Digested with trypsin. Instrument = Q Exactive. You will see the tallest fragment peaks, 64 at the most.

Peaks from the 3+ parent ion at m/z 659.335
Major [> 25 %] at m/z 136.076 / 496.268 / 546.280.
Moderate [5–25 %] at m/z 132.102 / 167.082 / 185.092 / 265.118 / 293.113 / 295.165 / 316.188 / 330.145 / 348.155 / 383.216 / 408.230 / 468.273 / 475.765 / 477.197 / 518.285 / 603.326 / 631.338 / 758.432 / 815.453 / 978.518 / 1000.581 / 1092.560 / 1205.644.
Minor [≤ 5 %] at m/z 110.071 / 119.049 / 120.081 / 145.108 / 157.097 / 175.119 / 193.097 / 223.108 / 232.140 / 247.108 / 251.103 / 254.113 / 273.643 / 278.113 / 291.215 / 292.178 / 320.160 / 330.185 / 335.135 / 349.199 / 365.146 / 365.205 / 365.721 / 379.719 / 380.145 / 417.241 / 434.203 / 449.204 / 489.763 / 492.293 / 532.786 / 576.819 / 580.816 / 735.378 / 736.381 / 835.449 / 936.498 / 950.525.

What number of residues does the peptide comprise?
The peptide is 15 residues long.

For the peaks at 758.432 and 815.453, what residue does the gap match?
With a residue mass of 57.021, glycine (G) matches the gap of 57.021.

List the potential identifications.
[+144.1021]-THYIVGYNLPSYEYL [confident]

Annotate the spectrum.
ion	m/z
y1+	132.10
y2+	295.17
b2+	383.22
b3+	546.28
b3++	273.64
b4++	330.19
b5+	758.43
b5++	379.72
b6+	815.45
b6++	408.23
b7+	978.52
b7++	489.76
b8+	1092.56
b9+	1205.64
b9++	603.33
b2-H2O+	365.21
a3+	518.29
a7+	950.53
internal VG	157.10
internal PS-H2O	167.08
internal PS	185.09
internal SY-CO	223.11
internal SY	251.10
internal YE-CO	265.12
internal YN	278.11
internal YE	293.11
internal VGY	320.16
internal PSY-H2O	330.15
internal GYN	335.14
internal PSY	348.16
internal SYE	380.15
internal VGYN	434.20
internal PSYE	477.20
imm H	110.07
imm Y	136.08
intact tag	145.11

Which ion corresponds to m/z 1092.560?
That's b8+ at m/z 1092.560, in other words the first 8 residues (THYIVGYN), charge 1+.

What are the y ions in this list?
y1 and y2.

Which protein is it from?
Dolichyl-diphosphooligosaccharide--protein glycosyltransferase subunit 1 (Rpn1, Q91YQ5), residues 329 to 343.

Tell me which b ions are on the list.
b2, b3, b4, b5, b6, b7, b8 and b9.